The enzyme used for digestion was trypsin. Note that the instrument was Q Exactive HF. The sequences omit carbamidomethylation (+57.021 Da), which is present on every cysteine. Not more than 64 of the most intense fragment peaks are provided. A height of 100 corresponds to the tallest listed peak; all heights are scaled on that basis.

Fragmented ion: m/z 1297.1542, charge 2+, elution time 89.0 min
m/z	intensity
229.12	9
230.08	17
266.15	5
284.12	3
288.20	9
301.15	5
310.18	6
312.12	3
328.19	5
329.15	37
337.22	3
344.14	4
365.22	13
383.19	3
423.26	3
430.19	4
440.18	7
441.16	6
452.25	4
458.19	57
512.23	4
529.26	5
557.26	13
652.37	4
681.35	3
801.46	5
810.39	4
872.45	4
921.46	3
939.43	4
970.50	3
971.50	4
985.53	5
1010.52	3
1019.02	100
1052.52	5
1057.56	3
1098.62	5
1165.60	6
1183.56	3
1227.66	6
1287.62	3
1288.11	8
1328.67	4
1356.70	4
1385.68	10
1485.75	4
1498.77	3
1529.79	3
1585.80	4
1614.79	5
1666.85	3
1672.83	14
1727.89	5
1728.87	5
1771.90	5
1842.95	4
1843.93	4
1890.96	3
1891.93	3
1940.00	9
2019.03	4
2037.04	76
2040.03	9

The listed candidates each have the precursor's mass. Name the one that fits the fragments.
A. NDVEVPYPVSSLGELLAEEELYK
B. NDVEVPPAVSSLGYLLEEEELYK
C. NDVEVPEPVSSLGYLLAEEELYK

Candidate B: NDVEVPPAVSSLGYLLEEEELYK. A count of matched b and y ions gives 12 for A, 22 for B and 12 for C.

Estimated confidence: 99%
Ion assignments: 229.12 = VE internal | 230.08 = b2 | 266.15 = PPA internal | 301.15 = a3 | 310.18 = y2 | 312.12 = b3-NH3 | 328.19 = VEV internal | 329.15 = b3 | 344.14 = DVE internal | 365.22 = VPPA internal | 423.26 = y3 | 430.19 = a4 | 440.18 = b4-H2O | 441.16 = b4-NH3 | 452.25 = PPAVS internal | 458.19 = b4 | 529.26 = a5 | 557.26 = b5 | 681.35 = y5 | 810.39 = y6 | 921.46 = b9 | 939.43 = y7 | 970.50 = y17^2 | 1010.52 = y18-NH3^2 | 1019.02 = y18^2 | 1052.52 = y8 | 1165.60 = y9 | 1328.67 = y10 | 1385.68 = y11 | 1498.77 = y12 | 1585.80 = y13 | 1672.83 = y14 | 1771.90 = y15 | 1940.00 = y17 | 2019.03 = y18-H2O | 2037.04 = y18